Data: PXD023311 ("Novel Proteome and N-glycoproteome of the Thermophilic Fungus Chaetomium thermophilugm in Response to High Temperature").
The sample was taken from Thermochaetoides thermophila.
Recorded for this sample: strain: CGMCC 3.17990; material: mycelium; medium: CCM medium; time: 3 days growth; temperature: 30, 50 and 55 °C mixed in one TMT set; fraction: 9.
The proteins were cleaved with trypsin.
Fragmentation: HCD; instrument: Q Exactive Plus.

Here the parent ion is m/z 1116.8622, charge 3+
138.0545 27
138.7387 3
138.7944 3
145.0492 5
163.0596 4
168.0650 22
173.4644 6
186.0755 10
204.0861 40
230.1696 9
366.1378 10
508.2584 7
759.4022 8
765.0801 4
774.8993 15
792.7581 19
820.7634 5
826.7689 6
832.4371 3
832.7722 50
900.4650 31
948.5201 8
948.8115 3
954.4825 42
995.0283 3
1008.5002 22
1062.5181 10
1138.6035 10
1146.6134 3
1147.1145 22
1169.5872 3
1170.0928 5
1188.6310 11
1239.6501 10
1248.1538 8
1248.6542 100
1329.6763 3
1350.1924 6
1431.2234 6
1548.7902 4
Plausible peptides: unknown